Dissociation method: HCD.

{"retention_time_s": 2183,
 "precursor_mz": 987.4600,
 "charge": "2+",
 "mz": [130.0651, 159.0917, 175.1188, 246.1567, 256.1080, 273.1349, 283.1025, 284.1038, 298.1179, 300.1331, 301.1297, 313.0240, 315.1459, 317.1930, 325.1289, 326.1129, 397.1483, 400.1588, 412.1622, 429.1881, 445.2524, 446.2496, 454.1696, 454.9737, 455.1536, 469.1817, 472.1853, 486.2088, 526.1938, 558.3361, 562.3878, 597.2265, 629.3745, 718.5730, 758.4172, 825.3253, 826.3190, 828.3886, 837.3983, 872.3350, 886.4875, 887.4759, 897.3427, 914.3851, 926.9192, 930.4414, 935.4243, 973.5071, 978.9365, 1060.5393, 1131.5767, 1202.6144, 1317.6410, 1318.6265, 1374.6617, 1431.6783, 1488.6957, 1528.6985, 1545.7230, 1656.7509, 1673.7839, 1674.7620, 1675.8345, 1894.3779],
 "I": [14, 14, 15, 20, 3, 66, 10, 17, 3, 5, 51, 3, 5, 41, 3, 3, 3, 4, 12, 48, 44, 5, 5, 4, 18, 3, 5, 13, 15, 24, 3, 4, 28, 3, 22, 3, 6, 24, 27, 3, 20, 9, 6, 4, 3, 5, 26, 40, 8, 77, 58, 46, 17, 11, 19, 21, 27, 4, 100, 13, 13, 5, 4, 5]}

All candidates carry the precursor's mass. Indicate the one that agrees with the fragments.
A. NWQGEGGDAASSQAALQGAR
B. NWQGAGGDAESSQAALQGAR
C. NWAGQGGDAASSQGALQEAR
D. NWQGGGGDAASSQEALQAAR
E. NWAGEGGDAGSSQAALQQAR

Candidate D. Match counts for b and y ions: 10 for A, 10 for B, 8 for C, 22 for D and 8 for E.

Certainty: 0.99
Peak identities:
159.0917 → imm. W
175.1188 → y1
246.1567 → y2
273.1349 → a2
284.1038 → b2-NH3
300.1331 → internal-QGGG
301.1297 → b2
315.1459 → internal-WQ
317.1930 → y3
412.1622 → b3-NH3
429.1881 → b3
445.2524 → y4
469.1817 → b4-NH3
486.2088 → b4
558.3361 → y5
629.3745 → y6
758.4172 → y7
825.3253 → b9-H2O
826.3190 → b9-NH3
828.3886 → y18-H2O++
837.3983 → y18++
897.3427 → b10-NH3
930.4414 → y19++
973.5071 → y9
978.9365 → prec-NH3++
1060.5393 → y10
1131.5767 → y11
1202.6144 → y12
1317.6410 → y13
1374.6617 → y14
1431.6783 → y15
1488.6957 → y16
1528.6985 → y17-NH3
1545.7230 → y17
1656.7509 → y18-NH3
1673.7839 → y18